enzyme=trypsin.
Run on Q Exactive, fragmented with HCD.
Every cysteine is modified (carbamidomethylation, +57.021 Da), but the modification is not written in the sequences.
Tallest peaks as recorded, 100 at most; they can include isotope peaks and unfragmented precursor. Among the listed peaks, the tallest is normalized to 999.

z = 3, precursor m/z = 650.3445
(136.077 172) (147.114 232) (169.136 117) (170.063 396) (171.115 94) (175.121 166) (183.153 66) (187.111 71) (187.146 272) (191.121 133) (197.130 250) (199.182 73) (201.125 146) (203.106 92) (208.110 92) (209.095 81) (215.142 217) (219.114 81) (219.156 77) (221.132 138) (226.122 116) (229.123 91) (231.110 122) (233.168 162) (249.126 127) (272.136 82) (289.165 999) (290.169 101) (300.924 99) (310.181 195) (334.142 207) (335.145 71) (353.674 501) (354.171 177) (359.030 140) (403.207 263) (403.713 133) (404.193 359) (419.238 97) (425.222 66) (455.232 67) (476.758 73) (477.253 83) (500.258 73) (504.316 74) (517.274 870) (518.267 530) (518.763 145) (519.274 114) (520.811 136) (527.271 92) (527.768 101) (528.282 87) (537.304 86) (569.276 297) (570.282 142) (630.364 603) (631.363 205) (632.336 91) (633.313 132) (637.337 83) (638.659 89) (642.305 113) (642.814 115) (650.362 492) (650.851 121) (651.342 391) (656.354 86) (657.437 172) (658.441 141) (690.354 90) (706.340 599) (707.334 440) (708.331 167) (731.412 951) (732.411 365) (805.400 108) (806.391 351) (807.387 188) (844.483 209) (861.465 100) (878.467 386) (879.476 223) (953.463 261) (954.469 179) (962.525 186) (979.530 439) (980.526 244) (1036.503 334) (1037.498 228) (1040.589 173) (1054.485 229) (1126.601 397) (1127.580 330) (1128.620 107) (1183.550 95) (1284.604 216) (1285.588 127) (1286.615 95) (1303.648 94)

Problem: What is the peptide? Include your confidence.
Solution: QPFVDHVFTFTILDNR
P(correct): 99%

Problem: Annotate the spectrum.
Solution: 289.165 y2, 731.412 y6, 517.274 y4, 630.364 y5, 706.340 b6-H2O, 353.674 b6-H2O(2+), 979.530 y8, 1126.601 y9, 732.411 y6+i, 404.193 y3, 806.391 b7-NH3, 569.276 b5-H2O, 187.146 int TI-CO, 403.207 b7-H2O(2+), 953.463 b8-NH3, 197.130 int TI-H2O, 980.526 y8+i, 215.142 int TI, 631.363 y5+i, 954.469 b8-NH3+i, 175.121 y1, 201.125 int LD-CO, 570.282 b5-H2O+i, 221.132 int FT-CO, 403.713 b7-H2O(2+)+i, 249.126 int FT, 226.122 b2, 805.400 b7-H2O, 527.768 b9-H2O(2+)+i, 290.169 y2+i, 208.110 b2-H2O, 527.271 b9-H2O(2+), 229.123 int LD, 272.136 y2-NH3, 209.095 b2-NH3, 455.232 b4-NH3